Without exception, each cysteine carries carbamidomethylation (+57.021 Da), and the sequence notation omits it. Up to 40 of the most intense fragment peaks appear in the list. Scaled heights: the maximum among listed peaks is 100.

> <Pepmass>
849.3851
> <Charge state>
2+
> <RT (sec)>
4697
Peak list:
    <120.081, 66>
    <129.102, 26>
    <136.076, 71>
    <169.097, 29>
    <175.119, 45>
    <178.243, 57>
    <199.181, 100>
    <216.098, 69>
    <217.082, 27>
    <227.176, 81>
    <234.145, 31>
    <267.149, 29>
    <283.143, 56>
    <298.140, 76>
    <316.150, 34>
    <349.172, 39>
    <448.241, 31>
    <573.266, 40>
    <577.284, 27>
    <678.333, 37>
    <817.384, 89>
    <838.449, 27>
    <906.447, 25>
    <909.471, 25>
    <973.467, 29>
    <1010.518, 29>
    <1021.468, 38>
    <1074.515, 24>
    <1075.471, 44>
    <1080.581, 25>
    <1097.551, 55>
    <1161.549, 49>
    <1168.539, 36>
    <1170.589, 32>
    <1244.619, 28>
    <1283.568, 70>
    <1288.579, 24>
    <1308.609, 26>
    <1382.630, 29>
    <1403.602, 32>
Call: VSEVDFDDLTEVDSK (strong, 90%)
Modifications: none; Molecular formula: C72H112N16O31; Share of listed intensity explained: 35%; Cleavages seen: 10 of 14; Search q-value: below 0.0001; Protein: PilT protein-like protein (Moth_2488, Q2RFL9); Protein positions: 239-253; Neutral mass: 1696.756 Da
Annotated peaks: 120.081: imm(F); 129.102: y1-H2O; 169.097: b2-H2O; 234.145: y2; 298.140: b3-H2O; 316.150: b3; 349.172: y3; 448.241: y4; 577.284: y5; 678.333: y6; 906.447: y8; 1021.468: y9; 1168.539: y10; 1283.568: y11; 1382.630: y12
Likely co-fragmented peptide: LIYFSTGSTTM[+15.9949]YGLK (2+), giving 227.176: b2; 973.467: y9; 1074.515: y10; 1161.549: y11; 1308.609: y12

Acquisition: Sample origin: Moorella thermoacetica ATCC 39073. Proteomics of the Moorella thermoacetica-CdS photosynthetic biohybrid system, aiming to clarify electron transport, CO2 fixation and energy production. Sample details: strain: ATCC 39073. Proteolysis was carried out with trypsin. Instrument and fragmentation method: Orbitrap Fusion Lumos, HCD.